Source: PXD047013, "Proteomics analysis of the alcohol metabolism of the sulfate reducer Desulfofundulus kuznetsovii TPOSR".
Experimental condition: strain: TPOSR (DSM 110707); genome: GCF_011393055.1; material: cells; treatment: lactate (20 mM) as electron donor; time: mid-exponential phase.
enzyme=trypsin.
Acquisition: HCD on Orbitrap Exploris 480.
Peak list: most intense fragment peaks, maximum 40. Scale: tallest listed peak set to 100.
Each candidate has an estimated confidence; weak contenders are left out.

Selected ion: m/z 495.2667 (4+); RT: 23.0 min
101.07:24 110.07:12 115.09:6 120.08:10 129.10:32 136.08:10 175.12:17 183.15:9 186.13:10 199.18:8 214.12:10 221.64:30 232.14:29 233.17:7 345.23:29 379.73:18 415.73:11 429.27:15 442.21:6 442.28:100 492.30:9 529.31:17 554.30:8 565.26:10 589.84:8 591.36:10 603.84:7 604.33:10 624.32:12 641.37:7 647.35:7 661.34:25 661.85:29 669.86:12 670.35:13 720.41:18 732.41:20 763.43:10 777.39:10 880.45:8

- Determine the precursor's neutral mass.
  1977.038 Da = 4 × (m/z − 1.00728).

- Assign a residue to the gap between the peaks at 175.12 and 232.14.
  The gap amounts to 57.02; the matching residue is glycine (G) at residue mass 57.02.

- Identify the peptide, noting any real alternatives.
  {"GTEHLDKVINVDQSPIGR": "99%"}

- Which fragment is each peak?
  175.12: y1
232.14: y2
345.23: y3
442.28: y4
221.64: y4^2
529.31: y5
880.45: b8
554.30: b10^2
603.84: b11^2
661.34: b12^2
186.13: int NV-CO
214.12: int NV
101.07: immonium Q
110.07: immonium H